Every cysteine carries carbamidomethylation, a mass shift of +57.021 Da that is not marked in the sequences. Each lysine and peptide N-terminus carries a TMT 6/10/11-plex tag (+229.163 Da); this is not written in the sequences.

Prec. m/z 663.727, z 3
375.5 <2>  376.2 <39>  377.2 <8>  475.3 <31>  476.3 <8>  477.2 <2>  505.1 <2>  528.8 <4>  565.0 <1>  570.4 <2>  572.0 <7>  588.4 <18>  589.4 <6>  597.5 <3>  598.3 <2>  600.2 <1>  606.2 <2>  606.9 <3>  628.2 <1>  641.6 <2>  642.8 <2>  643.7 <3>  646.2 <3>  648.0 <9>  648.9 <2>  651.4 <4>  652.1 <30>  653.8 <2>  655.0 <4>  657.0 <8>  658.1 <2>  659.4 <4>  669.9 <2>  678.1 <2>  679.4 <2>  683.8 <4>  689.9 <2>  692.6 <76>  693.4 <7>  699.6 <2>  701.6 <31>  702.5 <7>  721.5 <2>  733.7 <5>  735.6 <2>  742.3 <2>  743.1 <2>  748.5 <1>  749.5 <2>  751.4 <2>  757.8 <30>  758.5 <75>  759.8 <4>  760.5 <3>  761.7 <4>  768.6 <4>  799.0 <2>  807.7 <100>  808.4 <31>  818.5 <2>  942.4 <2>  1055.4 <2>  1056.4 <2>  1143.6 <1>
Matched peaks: y1 at 376.2, y2 at 475.3, y3 at 588.4, y4 at 659.4, y5 at 760.5, b7 at 1055.4, b11^2+ at 701.6, b12^2+ at 757.8, b13^2+ at 807.7, b11-H2O^2+ at 692.6, y1 iso1 at 377.2, y2 iso1 at 476.3, y3 iso1 at 589.4, b7 iso1 at 1056.4
Call: ILDQENLSSTALVK
How sure: firm, 99%
Modified residues: only the fixed ones | Elemental formula: C82[13C]8H155N19[15N]2O28 | Calculated monoisotopic mass: 1988.1560 Da | Share of listed intensity explained: 57% | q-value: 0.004 | Order taken from the database: I1-L7

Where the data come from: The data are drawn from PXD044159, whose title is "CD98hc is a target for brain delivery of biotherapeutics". Sample origin: Homo sapiens. The digestion used trypsin. Fragmentation: CID; instrument: Orbitrap Fusion. The fragment scans are low resolution (about ±0.5 m/z).